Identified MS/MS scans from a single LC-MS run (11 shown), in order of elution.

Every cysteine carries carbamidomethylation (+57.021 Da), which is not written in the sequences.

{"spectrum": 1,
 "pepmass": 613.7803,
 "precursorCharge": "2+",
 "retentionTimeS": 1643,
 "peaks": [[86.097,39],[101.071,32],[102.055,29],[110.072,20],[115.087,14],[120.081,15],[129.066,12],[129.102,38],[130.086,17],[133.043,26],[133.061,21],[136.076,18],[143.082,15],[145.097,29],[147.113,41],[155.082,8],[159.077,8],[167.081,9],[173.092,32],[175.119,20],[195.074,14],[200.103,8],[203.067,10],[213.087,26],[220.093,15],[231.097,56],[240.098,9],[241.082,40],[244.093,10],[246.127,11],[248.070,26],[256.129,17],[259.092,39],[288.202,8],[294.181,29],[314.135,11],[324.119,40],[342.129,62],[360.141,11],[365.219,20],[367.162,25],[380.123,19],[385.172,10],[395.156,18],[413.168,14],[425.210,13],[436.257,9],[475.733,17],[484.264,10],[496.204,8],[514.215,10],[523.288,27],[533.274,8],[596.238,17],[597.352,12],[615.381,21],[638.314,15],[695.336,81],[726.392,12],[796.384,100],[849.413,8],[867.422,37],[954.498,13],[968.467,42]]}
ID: EETATGDSAAFK
Conf.: confident, 99%
Theoretical neutral mass: 1225.5463 Da; Error: -0.2 ppm; Explained intensity: 61%; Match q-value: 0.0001
Explained peaks:
- 102.06: a1
- 115.09: int(AA-CO)
- 120.08: imm(F)
- 129.10: y1-H2O
- 130.09: y1-NH3
- 143.08: int(AA)
- 145.10: int(TA-CO)
- 147.11: y1
- 155.08: int(TA-H2O)
- 159.08: int(TG)
- 173.09: int(TA)
- 203.07: int(DS)
- 231.10: a2
- 241.08: b2-H2O
- 259.09: b2
- 294.18: y2
- 342.13: b3-H2O
- 360.14: b3
- 365.22: y3
- 413.17: b4-H2O
- 425.21: y9-H2O 2+
- 436.26: y4
- 475.73: y10-H2O 2+
- 514.22: b5-H2O
- 523.29: y5
- 638.31: y6
- 695.34: y7
- 796.38: y8
- 849.41: y9-H2O
- 867.42: y9
- 968.47: y10

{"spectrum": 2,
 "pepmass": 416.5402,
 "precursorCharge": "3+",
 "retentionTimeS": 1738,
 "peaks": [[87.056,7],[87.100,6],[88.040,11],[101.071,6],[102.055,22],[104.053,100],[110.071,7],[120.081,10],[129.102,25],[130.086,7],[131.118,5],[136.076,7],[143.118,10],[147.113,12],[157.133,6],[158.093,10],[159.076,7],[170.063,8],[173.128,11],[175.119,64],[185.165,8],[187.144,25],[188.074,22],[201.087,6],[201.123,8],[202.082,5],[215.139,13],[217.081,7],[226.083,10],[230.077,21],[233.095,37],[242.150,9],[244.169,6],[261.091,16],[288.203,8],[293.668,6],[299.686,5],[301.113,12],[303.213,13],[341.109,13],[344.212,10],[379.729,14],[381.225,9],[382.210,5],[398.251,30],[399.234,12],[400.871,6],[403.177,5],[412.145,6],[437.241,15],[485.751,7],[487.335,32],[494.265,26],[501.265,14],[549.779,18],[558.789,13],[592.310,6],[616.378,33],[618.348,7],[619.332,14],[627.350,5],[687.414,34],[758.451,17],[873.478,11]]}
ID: MENDAAEALKR
Conf.: confident, 99%
Theoretical neutral mass: 1246.5976 Da; Error: +0.9 ppm; Explained intensity: 60%; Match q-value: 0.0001
Explained peaks:
- 87.06: imm(N)
- 88.04: imm(D)
- 102.06: imm(E)
- 104.05: imm(M)
- 158.09: y1-NH3
- 175.12: y1
- 201.09: int(AE)
- 202.08: int(ND-CO)
- 230.08: int(ND)
- 233.10: a2
- 244.17: y4 2+
- 261.09: b2
- 299.69: y5-H2O 2+
- 301.11: int(NDA)
- 303.21: y2
- 344.21: y6 2+
- 379.73: y7 2+
- 437.24: y8 2+
- 485.75: y9-NH3 2+
- 487.34: y4
- 494.27: y9 2+
- 549.78: y10-H2O 2+
- 558.79: y10 2+
- 616.38: y5
- 687.41: y6
- 758.45: y7
- 873.48: y8

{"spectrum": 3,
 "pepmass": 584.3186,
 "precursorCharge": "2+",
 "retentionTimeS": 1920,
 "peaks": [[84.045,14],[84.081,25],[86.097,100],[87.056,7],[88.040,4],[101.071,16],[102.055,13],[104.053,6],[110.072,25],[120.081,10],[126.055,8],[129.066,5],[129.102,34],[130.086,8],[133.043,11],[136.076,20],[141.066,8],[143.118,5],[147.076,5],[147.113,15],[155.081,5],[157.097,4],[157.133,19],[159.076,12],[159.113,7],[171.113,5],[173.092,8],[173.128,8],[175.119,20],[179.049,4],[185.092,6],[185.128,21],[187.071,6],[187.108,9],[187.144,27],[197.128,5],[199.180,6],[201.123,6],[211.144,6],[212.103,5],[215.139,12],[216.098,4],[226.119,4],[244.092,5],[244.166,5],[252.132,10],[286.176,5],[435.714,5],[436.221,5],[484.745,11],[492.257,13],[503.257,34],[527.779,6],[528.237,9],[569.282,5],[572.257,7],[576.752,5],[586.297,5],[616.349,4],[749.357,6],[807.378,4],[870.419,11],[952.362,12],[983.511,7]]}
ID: IALGQLHQCK
Conf.: confident, 99%
Theoretical neutral mass: 1166.6230 Da; Error: -0.3 ppm; Explained intensity: 47%; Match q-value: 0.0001
Explained peaks:
- 84.05: imm(Q-NH3)
- 84.08: imm(K-NH3)
- 86.10: imm(L/I)
- 101.07: imm(Q)
- 110.07: imm(H)
- 129.10: y1-H2O
- 130.09: y1-NH3
- 133.04: imm(C(cam))
- 147.11: y1
- 157.13: a2
- 185.13: b2
- 435.71: y7 2+
- 492.26: y8 2+
- 527.78: y9 2+
- 572.26: y4
- 870.42: y7
- 983.51: y8

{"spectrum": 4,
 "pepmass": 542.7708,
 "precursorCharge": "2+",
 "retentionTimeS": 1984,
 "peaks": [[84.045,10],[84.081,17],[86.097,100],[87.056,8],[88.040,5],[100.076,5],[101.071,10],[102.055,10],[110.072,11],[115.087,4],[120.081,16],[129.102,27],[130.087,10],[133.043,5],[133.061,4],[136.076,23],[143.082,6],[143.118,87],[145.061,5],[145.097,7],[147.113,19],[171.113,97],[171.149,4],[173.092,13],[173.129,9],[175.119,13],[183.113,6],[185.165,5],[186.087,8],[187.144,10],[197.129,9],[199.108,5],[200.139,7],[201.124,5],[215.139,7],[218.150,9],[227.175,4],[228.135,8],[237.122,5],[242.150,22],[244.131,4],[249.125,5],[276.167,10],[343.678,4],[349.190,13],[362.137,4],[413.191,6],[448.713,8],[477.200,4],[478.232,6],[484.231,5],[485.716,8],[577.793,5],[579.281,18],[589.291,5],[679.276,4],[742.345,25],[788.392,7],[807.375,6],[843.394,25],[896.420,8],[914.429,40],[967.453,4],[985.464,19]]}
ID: VAATYTEMAK
Conf.: confident, 99%
Theoretical neutral mass: 1083.5270 Da; Error: +0.0 ppm; Explained intensity: 64%; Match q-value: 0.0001
Explained peaks:
- 84.05: imm(E-H2O)
- 84.08: imm(K-NH3)
- 102.06: imm(E)
- 115.09: int(AA-CO)
- 129.10: y1-H2O
- 130.09: y1-NH3
- 136.08: imm(Y)
- 143.08: int(AA)
- 143.12: a2
- 145.10: int(AT-CO)
- 147.11: y1
- 171.11: b2
- 173.09: int(AT)
- 200.14: y2-H2O
- 201.12: y2-NH3
- 218.15: y2
- 242.15: b3
- 244.13: int(AAT)
- 349.19: y3
- 362.14: int(TEM)
- 413.19: y7-H2O 2+
- 448.71: y8-H2O 2+
- 478.23: y4
- 484.23: y9-H2O 2+
- 579.28: y5
- 742.35: y6
- 843.39: y7
- 896.42: y8-H2O
- 914.43: y8
- 967.45: y9-H2O
- 985.46: y9

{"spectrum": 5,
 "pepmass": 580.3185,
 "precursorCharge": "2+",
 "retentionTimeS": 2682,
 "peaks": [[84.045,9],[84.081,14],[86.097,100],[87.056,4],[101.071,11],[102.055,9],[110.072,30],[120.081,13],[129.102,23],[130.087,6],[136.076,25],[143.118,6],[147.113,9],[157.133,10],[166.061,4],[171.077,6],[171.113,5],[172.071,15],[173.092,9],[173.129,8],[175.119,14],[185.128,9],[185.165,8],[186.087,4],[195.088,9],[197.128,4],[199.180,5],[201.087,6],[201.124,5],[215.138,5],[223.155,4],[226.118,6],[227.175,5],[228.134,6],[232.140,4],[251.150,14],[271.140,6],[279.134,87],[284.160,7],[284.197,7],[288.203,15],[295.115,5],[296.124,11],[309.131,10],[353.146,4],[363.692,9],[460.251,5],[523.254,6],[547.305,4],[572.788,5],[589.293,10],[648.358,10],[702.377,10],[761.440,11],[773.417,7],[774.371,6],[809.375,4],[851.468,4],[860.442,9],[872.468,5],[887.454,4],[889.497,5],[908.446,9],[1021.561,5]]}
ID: GNVQITGLTEK
Conf.: confident, 99%
Theoretical neutral mass: 1158.6245 Da; Error: -1.7 ppm; Explained intensity: 34%; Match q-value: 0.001
Explained peaks:
- 84.05: imm(E-H2O)
- 84.08: imm(K-NH3)
- 86.10: imm(L/I)
- 87.06: imm(N)
- 101.07: imm(Q)
- 102.06: imm(E)
- 129.10: y1-H2O
- 130.09: y1-NH3
- 147.11: y1
- 172.07: b2
- 271.14: b3
- 547.31: y5
- 648.36: y6
- 761.44: y7
- 872.47: y8-NH3
- 889.50: y8

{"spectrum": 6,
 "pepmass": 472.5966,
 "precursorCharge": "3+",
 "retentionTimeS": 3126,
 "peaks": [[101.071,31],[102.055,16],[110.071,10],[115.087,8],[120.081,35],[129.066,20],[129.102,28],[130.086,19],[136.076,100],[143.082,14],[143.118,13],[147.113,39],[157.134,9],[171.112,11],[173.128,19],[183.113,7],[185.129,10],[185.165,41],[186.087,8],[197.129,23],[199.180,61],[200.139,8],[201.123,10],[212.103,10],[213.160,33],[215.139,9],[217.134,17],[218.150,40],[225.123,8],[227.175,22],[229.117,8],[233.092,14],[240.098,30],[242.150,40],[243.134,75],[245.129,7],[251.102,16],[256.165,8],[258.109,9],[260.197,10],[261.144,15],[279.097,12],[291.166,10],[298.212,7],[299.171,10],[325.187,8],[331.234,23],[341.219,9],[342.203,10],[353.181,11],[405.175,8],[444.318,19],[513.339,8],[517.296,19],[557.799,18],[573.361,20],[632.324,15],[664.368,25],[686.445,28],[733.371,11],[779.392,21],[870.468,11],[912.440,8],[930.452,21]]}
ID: IIAAVGGTTDADLAK
Conf.: confident, 99%
Theoretical neutral mass: 1414.7668 Da; Error: +0.9 ppm; Explained intensity: 31%; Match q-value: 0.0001
Explained peaks:
- 129.10: y1-H2O
- 130.09: y1-NH3
- 147.11: y1
- 199.18: a2
- 200.14: y2-H2O
- 201.12: y2-NH3
- 218.15: y2
- 227.18: b2
- 242.15: int(AAV)
- 256.17: int(IAA)
- 298.21: b3
- 299.17: int(AAVG)
- 331.23: y3
- 517.30: y5
- 632.32: y6
- 733.37: y7
- 930.45: y10-H2O

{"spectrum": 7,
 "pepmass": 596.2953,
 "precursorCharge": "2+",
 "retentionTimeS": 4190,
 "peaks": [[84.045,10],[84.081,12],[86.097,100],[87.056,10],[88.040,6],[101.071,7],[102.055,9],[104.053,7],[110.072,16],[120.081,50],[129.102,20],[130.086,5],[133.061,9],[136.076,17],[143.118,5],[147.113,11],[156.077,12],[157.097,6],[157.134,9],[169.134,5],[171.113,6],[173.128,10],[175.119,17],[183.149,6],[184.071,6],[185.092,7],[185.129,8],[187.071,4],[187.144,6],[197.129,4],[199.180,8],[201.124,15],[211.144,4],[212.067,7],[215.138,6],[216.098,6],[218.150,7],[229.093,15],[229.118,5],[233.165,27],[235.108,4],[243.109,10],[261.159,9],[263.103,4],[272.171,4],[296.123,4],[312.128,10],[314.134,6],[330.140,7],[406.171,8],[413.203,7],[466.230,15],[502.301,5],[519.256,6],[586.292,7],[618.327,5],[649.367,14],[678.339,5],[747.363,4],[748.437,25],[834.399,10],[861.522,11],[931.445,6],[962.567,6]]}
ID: LGEDVFCVPR
Conf.: fairly confident, 90%
Theoretical neutral mass: 1190.5754 Da; Error: +0.5 ppm; Explained intensity: 31%; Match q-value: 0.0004
Explained peaks:
- 84.05: imm(E-H2O)
- 86.10: imm(L/I)
- 88.04: imm(D)
- 102.06: imm(E)
- 120.08: imm(F)
- 143.12: a2
- 171.11: b2
- 175.12: y1
- 272.17: y2
- 678.34: y5

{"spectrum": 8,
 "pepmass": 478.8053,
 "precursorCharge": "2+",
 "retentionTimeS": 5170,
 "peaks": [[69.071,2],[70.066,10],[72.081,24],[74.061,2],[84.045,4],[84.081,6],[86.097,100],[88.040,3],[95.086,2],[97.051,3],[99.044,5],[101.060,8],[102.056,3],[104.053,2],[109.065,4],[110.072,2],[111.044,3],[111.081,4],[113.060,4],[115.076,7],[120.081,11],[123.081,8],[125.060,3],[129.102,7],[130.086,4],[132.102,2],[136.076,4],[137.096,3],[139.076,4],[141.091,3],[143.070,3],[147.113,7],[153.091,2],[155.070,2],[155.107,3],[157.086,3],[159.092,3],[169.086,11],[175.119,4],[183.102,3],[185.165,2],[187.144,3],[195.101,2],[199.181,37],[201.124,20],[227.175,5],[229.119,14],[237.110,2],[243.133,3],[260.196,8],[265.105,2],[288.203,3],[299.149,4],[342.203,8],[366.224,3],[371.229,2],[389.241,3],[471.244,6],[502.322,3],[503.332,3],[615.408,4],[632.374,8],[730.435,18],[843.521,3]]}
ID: LIDLLELK
Conf.: confident, 99%
Theoretical neutral mass: 955.5954 Da; Error: +0.7 ppm; Explained intensity: 59%; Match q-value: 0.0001
Explained peaks:
- 84.05: imm(E-H2O)
- 84.08: imm(K-NH3)
- 86.10: imm(L/I)
- 88.04: imm(D)
- 102.06: imm(E)
- 129.10: y1-H2O
- 130.09: y1-NH3
- 147.11: y1
- 199.18: a2
- 201.12: int(ID-CO)
- 227.18: b2
- 229.12: int(ID)
- 243.13: int(LE)
- 260.20: y2
- 342.20: b3
- 371.23: y3-H2O
- 389.24: y3
- 471.24: int(DLLE)
- 502.32: y4
- 615.41: y5
- 730.44: y6
- 843.52: y7

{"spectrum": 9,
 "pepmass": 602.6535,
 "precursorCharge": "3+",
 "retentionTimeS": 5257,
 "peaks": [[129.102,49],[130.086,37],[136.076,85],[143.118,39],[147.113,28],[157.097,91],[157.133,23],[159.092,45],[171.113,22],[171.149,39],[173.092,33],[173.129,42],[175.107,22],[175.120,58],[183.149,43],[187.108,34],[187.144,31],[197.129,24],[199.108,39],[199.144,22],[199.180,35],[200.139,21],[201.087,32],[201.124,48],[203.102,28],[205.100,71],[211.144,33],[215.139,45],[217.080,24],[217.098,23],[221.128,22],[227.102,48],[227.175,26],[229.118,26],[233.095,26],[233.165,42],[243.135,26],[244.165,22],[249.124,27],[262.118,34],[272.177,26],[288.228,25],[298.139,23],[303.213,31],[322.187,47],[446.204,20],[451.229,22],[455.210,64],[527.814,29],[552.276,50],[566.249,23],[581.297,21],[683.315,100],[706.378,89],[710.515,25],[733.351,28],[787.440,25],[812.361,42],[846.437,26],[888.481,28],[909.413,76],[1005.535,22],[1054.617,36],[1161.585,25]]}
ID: TMSVILDSLLNSNDKR
Conf.: fairly confident, 90%
Theoretical neutral mass: 1804.9353 Da; Error: +1.9 ppm; Explained intensity: 13%; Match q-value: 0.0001
Explained peaks:
- 175.12: y1
- 205.10: a2
- 233.10: b2
- 303.21: y2
- 581.30: y10 2+
- 733.35: y6
- 787.44: y14 2+
- 846.44: y7
- 1161.59: y10
Likely also present: TTFTDLTDPEMTEFR [z=3] - b2 203.10, y2 322.19, y3 451.23, y4 552.28, b5 566.25, y5 683.32, y6 812.36, y7 909.41

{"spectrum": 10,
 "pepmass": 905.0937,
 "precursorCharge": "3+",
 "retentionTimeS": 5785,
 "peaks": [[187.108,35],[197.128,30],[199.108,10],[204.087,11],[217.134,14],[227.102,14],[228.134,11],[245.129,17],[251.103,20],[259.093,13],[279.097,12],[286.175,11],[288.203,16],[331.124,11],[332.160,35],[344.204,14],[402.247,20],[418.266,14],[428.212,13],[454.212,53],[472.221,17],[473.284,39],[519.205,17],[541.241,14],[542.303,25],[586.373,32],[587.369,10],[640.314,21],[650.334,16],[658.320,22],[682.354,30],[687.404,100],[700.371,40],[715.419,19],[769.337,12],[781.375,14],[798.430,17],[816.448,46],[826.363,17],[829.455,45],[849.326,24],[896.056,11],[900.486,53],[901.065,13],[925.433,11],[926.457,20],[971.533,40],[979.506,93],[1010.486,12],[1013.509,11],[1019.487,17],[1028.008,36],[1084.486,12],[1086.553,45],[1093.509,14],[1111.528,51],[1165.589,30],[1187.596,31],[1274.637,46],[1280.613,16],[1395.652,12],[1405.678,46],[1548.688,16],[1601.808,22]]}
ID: PFSPISAPEYETNDWYEPTASALK
Conf.: fairly confident, 90%
Theoretical neutral mass: 2712.2595 Da; Error: -0.1 ppm; Explained intensity: 35%; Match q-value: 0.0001
Explained peaks:
- 217.13: a2
- 245.13: b2
- 331.12: int(TND)
- 332.16: b3
- 344.20: y7 2+
- 418.27: y4
- 428.21: int(PTASA)
- 519.21: int(PEYE)
- 542.30: b5
- 682.35: b7-H2O
- 687.40: y7
- 700.37: b7
- 798.43: y8-H2O
- 816.45: y8
- 926.46: b9
- 979.51: y9
- 1165.59: y10
- 1280.61: y11
- 1548.69: b14

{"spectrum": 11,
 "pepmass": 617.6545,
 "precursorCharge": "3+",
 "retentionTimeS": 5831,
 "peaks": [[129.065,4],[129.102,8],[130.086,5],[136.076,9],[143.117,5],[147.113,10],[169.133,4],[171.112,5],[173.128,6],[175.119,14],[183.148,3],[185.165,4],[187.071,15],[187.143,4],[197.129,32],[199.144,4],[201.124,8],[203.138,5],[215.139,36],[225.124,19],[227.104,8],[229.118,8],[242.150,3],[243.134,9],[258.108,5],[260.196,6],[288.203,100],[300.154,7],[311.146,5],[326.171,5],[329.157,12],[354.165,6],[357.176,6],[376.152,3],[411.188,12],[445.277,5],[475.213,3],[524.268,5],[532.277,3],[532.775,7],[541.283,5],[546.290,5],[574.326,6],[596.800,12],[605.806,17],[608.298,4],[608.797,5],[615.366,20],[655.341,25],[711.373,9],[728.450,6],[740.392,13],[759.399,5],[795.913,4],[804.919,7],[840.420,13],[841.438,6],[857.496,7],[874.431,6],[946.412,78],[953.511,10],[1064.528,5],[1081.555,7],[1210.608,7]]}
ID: ELEGLVEQIEHEANLK
Conf.: confident, 99%
Theoretical neutral mass: 1849.9422 Da; Error: -0.3 ppm; Explained intensity: 41%; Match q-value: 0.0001
Explained peaks:
- 129.10: y1-H2O
- 130.09: y1-NH3
- 147.11: y1
- 215.14: a2
- 225.12: b2-H2O
- 243.13: b2
- 260.20: y2
- 300.15: int(LEG)
- 354.17: b3-H2O
- 357.18: int(VEQ)
- 411.19: b4-H2O
- 445.28: y4
- 524.27: b5-H2O
- 532.28: y9-H2O 2+
- 532.78: y9-NH3 2+
- 541.28: y9 2+
- 574.33: y5
- 596.80: y10-H2O 2+
- 605.81: y10 2+
- 655.34: y11 2+
- 711.37: y6
- 740.39: y13 2+
- 795.91: y14-H2O 2+
- 804.92: y14 2+
- 840.42: y7
- 953.51: y8
- 1064.53: y9-NH3
- 1081.56: y9
- 1210.61: y10

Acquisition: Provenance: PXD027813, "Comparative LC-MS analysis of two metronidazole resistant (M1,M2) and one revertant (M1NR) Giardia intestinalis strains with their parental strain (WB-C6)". Species sampled: Giardia lamblia ATCC 50803. Proteomic comparison of two UV-mutagenesis-derived, in vitro selected metronidazole-resistant Giardia intestinalis lines (M1, M2) and a spontaneous sensitive revertant (M1NR) with their parental line WB-C6, to find changes underlying metronidazole resistance. Four replicates per line were grown without metronidazole; M1 was also grown with 20 µM metronidazole. Sample details: material: trophozoite cells; medium: TYI-S-33; strain: WB-C6; genotype: parental, metronidazole sensitive. Cleavage enzyme: trypsin. Tandem mass spectra were obtained on Q Exactive Plus by means of HCD fragmentation.